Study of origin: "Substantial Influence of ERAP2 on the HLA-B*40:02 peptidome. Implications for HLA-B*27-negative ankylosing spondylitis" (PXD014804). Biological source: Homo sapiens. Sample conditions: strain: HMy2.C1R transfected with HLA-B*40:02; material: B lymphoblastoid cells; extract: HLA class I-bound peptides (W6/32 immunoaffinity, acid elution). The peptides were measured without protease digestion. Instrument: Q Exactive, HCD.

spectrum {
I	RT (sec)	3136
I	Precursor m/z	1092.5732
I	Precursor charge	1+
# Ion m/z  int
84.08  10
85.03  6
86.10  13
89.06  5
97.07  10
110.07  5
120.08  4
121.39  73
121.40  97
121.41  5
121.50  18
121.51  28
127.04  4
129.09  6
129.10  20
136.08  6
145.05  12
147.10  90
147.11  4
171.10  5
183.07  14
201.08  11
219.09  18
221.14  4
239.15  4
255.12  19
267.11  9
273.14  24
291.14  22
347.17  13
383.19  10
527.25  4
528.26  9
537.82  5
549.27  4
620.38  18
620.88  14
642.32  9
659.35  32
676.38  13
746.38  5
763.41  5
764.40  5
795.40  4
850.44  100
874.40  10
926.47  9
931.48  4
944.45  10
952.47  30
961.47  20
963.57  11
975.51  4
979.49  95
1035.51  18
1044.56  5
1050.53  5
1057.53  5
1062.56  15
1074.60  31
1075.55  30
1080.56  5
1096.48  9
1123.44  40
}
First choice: IESSPQYRL
P(correct): 99%
Modifications: none
Theoretical neutral mass: 1091.5611 Da
Error: +4.4 ppm
Explained intensity: 29%
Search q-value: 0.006
From protein: Ataxin-2-like protein (ATXN2L, Q8WWM7)
Measured neutral mass: 1091.566 Da
Order not shown by the fragments: P5-Q6, Y7-R8
Ion assignments:
850.44: y7
979.49: y8
659.35: y5-NH3
1075.55: p-NH3
961.47: b8
676.38: y5
86.10: immonium L/I
944.45: b8-NH3
642.32: b6
136.08: immonium Y
763.41: y6
746.38: y6-NH3